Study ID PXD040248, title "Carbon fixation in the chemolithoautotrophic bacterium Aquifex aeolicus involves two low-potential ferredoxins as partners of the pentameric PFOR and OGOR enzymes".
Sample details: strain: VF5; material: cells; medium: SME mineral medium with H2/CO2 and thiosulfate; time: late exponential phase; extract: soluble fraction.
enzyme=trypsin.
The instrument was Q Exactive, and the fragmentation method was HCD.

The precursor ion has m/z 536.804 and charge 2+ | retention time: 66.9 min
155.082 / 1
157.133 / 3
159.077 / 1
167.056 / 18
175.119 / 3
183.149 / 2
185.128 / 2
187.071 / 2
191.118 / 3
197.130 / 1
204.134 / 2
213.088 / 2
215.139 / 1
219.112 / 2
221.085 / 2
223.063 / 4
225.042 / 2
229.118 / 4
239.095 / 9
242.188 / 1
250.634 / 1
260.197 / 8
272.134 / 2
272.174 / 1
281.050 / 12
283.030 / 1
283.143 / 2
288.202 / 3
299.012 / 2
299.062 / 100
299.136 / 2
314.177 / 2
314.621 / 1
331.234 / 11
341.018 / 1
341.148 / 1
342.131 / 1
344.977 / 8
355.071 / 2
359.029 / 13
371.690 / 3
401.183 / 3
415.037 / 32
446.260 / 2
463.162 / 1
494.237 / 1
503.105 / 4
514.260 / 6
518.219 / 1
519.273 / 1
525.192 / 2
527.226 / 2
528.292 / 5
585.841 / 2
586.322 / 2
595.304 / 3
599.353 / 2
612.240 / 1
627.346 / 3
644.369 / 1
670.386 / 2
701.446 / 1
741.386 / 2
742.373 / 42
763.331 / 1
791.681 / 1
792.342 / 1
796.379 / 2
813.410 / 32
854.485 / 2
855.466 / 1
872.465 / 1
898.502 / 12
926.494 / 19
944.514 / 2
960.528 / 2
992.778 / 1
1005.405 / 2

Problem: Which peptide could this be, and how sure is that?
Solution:
* RDEIIDALK (secure, 99%)

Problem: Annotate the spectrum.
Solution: 260.197: y_2; 331.234: y_3; 446.260: y_4; 272.134: b_2; 514.260: b_4; 627.346: b_5; 314.177: b_5++; 742.373: b_6; 371.690: b_6++; 813.410: b_7; 926.494: b_8; 242.188: y_2-H2O; 796.379: b_7-NH3; 599.353: a_5; 898.502: a_8; 528.292: precursor-NH3++

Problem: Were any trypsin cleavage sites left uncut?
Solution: 1 (after R1).

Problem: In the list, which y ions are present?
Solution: y2, y3 and y4.

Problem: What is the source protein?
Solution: N5-carboxyaminoimidazole ribonucleotide synthase (purK, O66608), residues 115 to 123.